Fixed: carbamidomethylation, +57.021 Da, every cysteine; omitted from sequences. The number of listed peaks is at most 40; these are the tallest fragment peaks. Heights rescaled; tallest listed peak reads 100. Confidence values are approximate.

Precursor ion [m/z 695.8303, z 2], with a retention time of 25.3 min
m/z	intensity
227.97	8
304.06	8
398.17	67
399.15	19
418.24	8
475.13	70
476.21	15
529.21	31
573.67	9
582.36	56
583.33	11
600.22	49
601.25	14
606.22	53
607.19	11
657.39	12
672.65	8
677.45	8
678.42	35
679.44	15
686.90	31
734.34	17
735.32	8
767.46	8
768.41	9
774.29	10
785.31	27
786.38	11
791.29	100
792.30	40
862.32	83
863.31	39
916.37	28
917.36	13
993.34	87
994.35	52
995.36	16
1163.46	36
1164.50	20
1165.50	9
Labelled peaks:
304.06: y_2
418.24: y_3
475.13: y_4
606.22: y_5
734.34: y_6
791.29: y_7
862.32: y_8
993.34: y_9
1163.46: y_10
582.36: y_10(2+)
227.97: b_2
398.17: b_3
529.21: b_4
600.22: b_5
657.39: b_6
785.31: b_7
916.37: b_8
774.29: y_7-17
686.90: p-18(2+)
399.15: b_3 iso1
476.21: y_4 iso1
601.25: b_5 iso1
607.19: y_5 iso1
735.32: y_6 iso1
786.38: b_7 iso1
792.30: y_7 iso1
863.31: y_8 iso1
917.36: b_8 iso1
994.35: y_9 iso1
1164.50: y_10 iso1
Shortlist:
1. GK(ac)K(ac)MAGQMGNER (confidence 90%)
Mods: acetylation on K2 and acetylation on K3 | Formula: C55H95N19O19S2 | Explained intensity: 89% | Neutral mass: 1389.646 Da

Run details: Proteins were subjected to digestion with trypsin. Fragment spectra were generated by CID and measured on LTQ Orbitrap Elite. MS2 resolution: low (0.5 m/z tolerance).